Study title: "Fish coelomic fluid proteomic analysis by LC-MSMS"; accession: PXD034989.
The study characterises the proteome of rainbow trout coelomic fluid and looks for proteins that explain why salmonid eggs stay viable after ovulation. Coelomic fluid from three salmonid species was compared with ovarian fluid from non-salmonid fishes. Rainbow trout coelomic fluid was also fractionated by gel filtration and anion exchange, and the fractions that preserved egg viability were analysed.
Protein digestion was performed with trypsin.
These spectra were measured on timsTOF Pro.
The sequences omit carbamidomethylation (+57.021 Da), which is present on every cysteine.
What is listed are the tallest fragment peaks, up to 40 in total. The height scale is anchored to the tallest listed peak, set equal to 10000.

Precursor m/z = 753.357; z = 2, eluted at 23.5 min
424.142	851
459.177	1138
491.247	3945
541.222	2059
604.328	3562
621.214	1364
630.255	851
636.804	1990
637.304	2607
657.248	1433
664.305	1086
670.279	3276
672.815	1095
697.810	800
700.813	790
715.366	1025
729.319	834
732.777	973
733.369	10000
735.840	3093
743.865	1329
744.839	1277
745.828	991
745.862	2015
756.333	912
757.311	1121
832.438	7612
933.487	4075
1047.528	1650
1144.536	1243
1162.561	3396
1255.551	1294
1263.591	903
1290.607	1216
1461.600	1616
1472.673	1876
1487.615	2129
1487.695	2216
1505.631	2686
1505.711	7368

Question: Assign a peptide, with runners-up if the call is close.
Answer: GSAQDNTVELSAEGK (confidence 0.99)

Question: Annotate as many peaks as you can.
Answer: 491.247: y5 | 604.328: y6 | 733.369: y7 | 832.438: y8 | 933.487: y9 | 1047.528: y10 | 1162.561: y11 | 1290.607: y12 | 459.177: b5 | 715.366: y7-H2O | 1144.536: y11-H2O | 636.804: y12-H2O++ | 637.304: y12-NH3++ | 672.815: y13-NH3++ | 657.248: b7-NH3 | 744.839: parent-NH3++ | 1505.711: parent

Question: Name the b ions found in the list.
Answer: b5.

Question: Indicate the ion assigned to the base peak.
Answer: The m/z 733.369 peak is y7, meaning the last 7 residues (ELSAEGK), charge 1+.

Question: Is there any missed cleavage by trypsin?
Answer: None.

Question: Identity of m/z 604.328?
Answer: The ion y6 gives the peak at m/z 604.328; it corresponds to the last 6 residues (LSAEGK), charge 1+.